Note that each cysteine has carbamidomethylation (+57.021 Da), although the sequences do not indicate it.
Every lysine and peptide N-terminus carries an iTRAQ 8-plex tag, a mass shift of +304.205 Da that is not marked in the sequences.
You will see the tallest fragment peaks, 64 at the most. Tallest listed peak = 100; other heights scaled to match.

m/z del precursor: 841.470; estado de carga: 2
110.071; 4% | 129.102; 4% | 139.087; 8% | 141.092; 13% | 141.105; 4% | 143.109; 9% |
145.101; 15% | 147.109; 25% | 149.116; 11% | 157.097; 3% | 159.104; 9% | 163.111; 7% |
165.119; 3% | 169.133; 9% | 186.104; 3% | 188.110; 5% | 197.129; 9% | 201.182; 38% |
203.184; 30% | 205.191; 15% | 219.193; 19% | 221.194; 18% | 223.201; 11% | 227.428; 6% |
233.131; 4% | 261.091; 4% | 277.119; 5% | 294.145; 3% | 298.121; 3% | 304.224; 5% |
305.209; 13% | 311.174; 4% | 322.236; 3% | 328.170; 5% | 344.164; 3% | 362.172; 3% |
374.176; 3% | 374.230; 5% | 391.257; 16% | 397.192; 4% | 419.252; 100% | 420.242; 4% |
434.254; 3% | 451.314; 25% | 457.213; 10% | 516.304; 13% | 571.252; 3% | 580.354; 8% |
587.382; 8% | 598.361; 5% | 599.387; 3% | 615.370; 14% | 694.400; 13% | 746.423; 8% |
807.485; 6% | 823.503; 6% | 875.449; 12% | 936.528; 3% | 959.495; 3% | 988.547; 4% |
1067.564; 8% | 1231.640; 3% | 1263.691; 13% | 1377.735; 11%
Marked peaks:
451.314,y1 +K
580.354,y2 +E
694.400,y3 +N
807.485,y4 +L
936.528,y5 +E
1067.564,y6 +M
1263.691,y8 +PV
419.252,b1 +N
516.304,b2 +P
615.370,b3 +V
746.423,b4 +M
875.449,b5 +E
988.547,b6 +L
1231.640,b8 +NE
598.361,b3-NH3
391.257,a1
587.382,a3
169.133,PV-CO internal
197.129,PV internal
328.170,PVM internal
305.209,tag ion
Candidate: NPVMELNEK 0.99
Modifications: only the fixed ones
Molecular formula: C59[13C]14H124N18[15N]2O22S
Observed mass: 1680.925 Da
Stretches of unproven order: none

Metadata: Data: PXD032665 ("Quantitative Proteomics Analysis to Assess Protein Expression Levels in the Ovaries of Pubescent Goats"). The material is from Capra hircus. The proteins were cleaved with trypsin. Instrument used: Q Exactive HF.